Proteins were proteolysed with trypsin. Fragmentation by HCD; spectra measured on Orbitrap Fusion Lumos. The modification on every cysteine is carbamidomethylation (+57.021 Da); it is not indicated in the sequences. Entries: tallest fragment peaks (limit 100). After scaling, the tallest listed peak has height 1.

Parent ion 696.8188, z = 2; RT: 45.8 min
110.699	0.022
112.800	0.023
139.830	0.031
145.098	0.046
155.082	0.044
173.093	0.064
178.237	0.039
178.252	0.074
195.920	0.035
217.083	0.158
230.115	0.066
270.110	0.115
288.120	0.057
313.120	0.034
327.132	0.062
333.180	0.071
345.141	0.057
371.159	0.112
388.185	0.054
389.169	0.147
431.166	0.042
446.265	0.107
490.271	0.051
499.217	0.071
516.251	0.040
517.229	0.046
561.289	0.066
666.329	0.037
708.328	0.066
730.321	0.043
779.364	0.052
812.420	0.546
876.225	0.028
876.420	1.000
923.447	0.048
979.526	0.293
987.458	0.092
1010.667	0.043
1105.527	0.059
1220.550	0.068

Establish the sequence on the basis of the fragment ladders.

Precursor m/z 696.8188, charge 2+, neutral mass 1391.623 Da.

y fragments, read from the C-terminus, starting with one water and one proton (19.018):
y? 333.180: +314.162 = a mass that would fit K + W
y? 446.265: +113.085 = L/I
y? 561.289: +115.024 = D
y? 708.328: +147.039 = M(+15.99)
y? 779.364: +71.036 = A
y? 876.420: +97.056 = P
y? 1105.527: +229.107 = a mass that would fit Q + T
y? 1220.550: +115.023 = D
From the last y ion to the intact peptide (MH+): 172.08 = a mass that would fit A + T

b series, reading in from the N-terminus, initial value a proton (1.007):
b2 173.093: +172.086 = a mass that would fit A + T
b3 288.120: +115.027 = D
b4 389.169: +101.049 = T
b5 517.229: +128.060 = Q

Reading, N- to C-terminus: [172.086]DTQPAM(+15.99)DL[314.162] (unresolved stretches are given as masses). Read L as L or I.

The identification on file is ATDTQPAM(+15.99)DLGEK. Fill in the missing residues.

172.086 Da is AT, whose residues add up to 172.085.
314.162 Da is GEK, whose residues add up to 314.159.
The whole peptide comes to 1391.624 Da, against 1391.623 measured.

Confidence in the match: 99%
Fragment matches: 145.098 -> a2, 155.082 -> b2-H2O, 173.093 -> b2, 217.083 -> internal TD, 230.115 -> internal TQ, 270.110 -> b3-H2O, 288.120 -> b3, 327.132 -> internal DTQ-H2O, 333.180 -> y3, 345.141 -> internal DTQ, 371.159 -> b4-H2O, 389.169 -> b4, 446.265 -> y4, 499.217 -> b5-H2O, 517.229 -> b5, 561.289 -> y5, 708.328 -> y6, 779.364 -> y7, 812.420 -> y8-CH4SO, 876.420 -> y8, 987.458 -> y9-NH3, 1105.527 -> y10, 1220.550 -> y11